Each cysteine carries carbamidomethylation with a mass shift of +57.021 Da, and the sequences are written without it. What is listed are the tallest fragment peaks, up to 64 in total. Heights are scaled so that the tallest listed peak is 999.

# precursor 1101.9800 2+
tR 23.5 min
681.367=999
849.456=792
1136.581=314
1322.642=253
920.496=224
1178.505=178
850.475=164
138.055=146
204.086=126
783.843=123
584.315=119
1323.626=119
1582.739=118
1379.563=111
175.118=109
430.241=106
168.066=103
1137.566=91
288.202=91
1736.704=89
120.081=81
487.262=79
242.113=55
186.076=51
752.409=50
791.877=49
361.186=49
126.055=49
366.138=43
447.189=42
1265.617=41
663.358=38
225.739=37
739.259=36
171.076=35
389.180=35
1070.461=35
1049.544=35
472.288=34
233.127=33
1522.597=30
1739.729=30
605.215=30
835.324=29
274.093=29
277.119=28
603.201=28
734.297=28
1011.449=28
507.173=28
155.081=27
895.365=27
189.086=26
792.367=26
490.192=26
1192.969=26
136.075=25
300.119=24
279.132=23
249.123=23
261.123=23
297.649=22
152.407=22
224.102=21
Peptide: FEDDGGPYGESEAPAPPGPGTR (0.99)
Molecular formula: C95H135N25O36 | Precursor mass error: -2.1 ppm | Share of listed intensity explained: 62% | Backbone bonds with an ion: 15 of 21 | Protein match: Latent-transforming growth factor beta-binding protein 4 (LTBP4, Q8N2S1)
Assigned peaks: y7+ (681.367), y9+ (849.456), y12+ (1136.581), y14+ (1322.642), y10+ (920.496), y6+ (584.315), y16+ (1582.739), y1+ (175.118), y4+ (430.241), imm(F) (120.081), y5+ (487.262), y8+ (752.409), y16++ (791.877), internal PYGE (447.189), y13+ (1265.617), y7-H2O+ (663.358), y11+ (1049.544), internal PY-CO (233.127), b15+ (1522.597), b2+ (277.119), b6-H2O+ (603.201), b4+ (507.173), internal GP (155.081), imm(Y) (136.075), a2+ (249.123), internal PY (261.123)

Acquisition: The sample was obtained from Homo sapiens. Sample details: material: urine; clinical group: healthy; extract: protein fraction (ultrafiltration retentate, digested); fraction: fraction 3-5; method: LC-MS/MS, Q Exactive. MS/MS fragmentation: HCD.